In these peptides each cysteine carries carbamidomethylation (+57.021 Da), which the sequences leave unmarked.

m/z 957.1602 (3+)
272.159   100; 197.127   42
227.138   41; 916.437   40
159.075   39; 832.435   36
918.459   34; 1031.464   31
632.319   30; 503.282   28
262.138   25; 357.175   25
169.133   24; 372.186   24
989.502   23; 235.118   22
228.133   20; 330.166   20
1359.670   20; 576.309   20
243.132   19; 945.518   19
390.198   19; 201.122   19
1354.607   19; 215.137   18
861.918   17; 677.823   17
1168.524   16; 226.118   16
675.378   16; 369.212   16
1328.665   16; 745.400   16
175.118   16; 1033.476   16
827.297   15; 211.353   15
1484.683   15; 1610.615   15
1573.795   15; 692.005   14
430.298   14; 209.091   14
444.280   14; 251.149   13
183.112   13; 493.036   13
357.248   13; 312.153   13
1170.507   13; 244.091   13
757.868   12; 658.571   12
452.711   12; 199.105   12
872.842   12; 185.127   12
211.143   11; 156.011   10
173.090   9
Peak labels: y2 = 262.138 | y3 = 390.198 | y4 = 503.282 | y5 = 632.319 | y6 = 745.400 | y7 = 832.435 | y8 = 945.518 | y11 = 1359.670 | b2 = 159.075 | b3 = 272.159 | y3-H2O = 372.186 | internal-SIE-H2O = 312.153 | internal-SIE = 330.166 | internal-EVQ = 357.175 | internal-PVLHE = 576.309 | internal-PVLHEV = 675.378
Possible sequences: {"SALLPVLHEVQDAHNNWLSIELQDK": 0.90}
Formula: C128H201N35O40 | Calculated mass: 2868.4770 Da | Precursor error: -6.4 ppm | Share of listed intensity explained: 36% | Bonds covered: 10 of 24 | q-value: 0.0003 | From protein: NADH dehydrogenase subunit E (nuoE, A5FKI6) | Protein's organism: Flavobacterium johnsoniae

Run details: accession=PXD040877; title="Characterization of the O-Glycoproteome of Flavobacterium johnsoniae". The sample is from Flavobacterium johnsoniae UW101. Experimental condition: strain: UW101; material: soluble fraction; extract: SDS-PAGE gel bands, trypsin digest. Digestion protease: trypsin. Acquisition was done on Orbitrap Fusion Lumos.